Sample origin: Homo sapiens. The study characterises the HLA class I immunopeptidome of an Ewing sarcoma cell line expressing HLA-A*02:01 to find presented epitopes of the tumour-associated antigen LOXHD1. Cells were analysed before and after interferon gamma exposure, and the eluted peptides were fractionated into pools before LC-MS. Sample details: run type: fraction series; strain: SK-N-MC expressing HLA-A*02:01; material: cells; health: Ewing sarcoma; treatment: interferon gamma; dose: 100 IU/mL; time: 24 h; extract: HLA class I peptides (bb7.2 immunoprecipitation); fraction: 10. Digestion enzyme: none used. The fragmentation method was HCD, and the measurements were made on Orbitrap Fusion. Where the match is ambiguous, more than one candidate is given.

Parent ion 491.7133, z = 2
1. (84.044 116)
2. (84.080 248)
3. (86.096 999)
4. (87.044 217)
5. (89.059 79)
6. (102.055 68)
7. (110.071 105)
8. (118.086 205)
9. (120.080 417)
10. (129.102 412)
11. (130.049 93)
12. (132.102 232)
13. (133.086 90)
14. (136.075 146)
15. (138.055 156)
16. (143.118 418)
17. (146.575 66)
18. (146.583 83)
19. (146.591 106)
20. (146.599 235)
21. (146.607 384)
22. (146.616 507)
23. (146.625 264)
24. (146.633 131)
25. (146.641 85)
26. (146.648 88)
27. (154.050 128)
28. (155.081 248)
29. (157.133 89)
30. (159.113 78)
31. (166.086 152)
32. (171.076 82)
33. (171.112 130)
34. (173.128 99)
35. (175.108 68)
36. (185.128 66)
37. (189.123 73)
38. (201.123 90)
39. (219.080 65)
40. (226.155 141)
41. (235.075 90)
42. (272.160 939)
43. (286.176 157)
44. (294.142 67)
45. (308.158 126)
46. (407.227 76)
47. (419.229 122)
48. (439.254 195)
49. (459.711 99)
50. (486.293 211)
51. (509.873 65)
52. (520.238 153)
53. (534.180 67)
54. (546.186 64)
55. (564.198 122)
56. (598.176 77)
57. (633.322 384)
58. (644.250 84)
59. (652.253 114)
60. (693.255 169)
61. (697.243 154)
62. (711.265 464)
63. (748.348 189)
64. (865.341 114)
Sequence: AM[+15.9949]DTEFPGV (prob. 99%)
Mods: oxidation on M2
Molecular formula: C42H63N9O16S
Calculated monoisotopic mass: 981.4113 Da
Precursor mass error: +0.7 ppm
Cleavages seen: 5 of 8
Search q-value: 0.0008
Precursor neutral mass: 981.412 Da
Order not fixed by the main ion series: A1-M2, D3-E5
Marked peaks: [(84.04, "imm(E-H2O)"), (102.06, "imm(E)"), (118.09, "y(1)"), (120.08, "imm(F)"), (155.08, "b(2)-CH4SO"), (175.11, "y(2)"), (219.08, "b(2)"), (272.16, "y(3)"), (419.23, "y(4)"), (459.71, "parent-CH4SO++"), (546.19, "b(5)-H2O"), (564.20, "b(5)"), (693.26, "b(6)-H2O"), (711.27, "b(6)"), (865.34, "b(8)")]